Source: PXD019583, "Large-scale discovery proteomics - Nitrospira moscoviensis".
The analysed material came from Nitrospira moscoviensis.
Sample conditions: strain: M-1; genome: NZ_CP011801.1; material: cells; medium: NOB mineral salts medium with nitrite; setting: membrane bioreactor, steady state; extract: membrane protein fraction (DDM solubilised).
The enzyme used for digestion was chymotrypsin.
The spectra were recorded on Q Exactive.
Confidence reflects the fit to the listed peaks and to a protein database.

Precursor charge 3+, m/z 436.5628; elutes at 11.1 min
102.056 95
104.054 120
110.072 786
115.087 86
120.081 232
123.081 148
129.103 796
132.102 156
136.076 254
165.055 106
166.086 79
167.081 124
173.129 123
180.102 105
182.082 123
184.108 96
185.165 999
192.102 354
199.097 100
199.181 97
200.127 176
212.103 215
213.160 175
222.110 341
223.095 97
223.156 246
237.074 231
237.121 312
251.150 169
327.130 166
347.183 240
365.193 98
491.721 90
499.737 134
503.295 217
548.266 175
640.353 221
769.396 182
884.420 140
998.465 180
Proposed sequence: VLPNDEHNRTL [99%]
Mods: none
Molecular formula: C55H90N18O19
Calculated mass: 1306.6630 Da
Precursor error: +2.8 ppm
Backbone bonds with an ion: 7 of 10
Taxon: Nitrospira moscoviensis
Peak identities:
102.056 95 <immonium E>
104.054 120 <?>
110.072 786 <immonium H>
115.087 86 <?>
120.081 232 <?>
123.081 148 <?>
129.103 796 <?>
132.102 156 <y1>
136.076 254 <?>
165.055 106 <?>
166.086 79 <?>
167.081 124 <?>
173.129 123 <?>
180.102 105 <?>
182.082 123 <?>
184.108 96 <?>
185.165 999 <a2>
192.102 354 <?>
199.097 100 <?>
199.181 97 <?>
200.127 176 <?>
212.103 215 <?>
213.160 175 <b2>
222.110 341 <?>
223.095 97 <?>
223.156 246 <?>
237.074 231 <?>
237.121 312 <?>
251.150 169 <?>
327.130 166 <int. PND>
347.183 240 <?>
365.193 98 <?>
491.721 90 <?>
499.737 134 <y8++>
503.295 217 <y4>
548.266 175 <y9++>
640.353 221 <y5>
769.396 182 <y6>
884.420 140 <y7>
998.465 180 <y8>